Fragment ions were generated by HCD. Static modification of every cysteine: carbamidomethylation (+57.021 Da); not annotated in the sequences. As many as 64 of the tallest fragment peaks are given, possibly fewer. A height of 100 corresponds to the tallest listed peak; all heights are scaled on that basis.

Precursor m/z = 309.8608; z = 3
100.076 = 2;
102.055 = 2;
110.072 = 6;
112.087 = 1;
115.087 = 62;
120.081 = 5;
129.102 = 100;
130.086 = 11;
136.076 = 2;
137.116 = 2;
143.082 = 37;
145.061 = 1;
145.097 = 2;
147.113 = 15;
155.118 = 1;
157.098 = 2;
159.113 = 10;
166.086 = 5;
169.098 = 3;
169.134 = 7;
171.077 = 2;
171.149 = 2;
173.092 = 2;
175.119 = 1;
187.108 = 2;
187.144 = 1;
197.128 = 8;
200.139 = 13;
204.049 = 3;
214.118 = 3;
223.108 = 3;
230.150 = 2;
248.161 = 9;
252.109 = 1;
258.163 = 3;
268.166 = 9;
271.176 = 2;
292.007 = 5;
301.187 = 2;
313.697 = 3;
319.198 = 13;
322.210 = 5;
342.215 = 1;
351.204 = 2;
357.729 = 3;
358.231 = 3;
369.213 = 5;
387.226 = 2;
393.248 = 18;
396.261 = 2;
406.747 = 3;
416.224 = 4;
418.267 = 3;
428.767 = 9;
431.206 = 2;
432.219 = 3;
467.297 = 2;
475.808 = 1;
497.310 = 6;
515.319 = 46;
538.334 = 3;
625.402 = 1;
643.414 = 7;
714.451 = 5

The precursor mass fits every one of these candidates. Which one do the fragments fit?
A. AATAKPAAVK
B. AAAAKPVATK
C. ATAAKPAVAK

B, namely AAAAKPVATK.

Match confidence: 99%
Fragment annotation:
129.102 → y1-H2O
115.087 → a2
515.319 → y5
143.082 → b2
393.248 → y8++
147.113 → y1
200.139 → AK internal
319.198 → y3
130.086 → y1-NH3
268.166 → PVA internal
248.161 → y2
428.767 → y9++
197.128 → PV internal
169.134 → PV-CO internal
643.414 → y6
497.310 → y5-H2O
714.451 → y7
369.213 → PVAT internal
322.210 → y6++
418.267 → y4
214.118 → b3
357.729 → y7++
313.697 → y6-NH3++
258.163 → y5++
173.092 → AT internal
145.097 → AT-CO internal
230.150 → y2-H2O
301.187 → y3-H2O
396.261 → AKPV internal
271.176 → AAK internal
625.402 → y6-H2O
342.215 → AAAK internal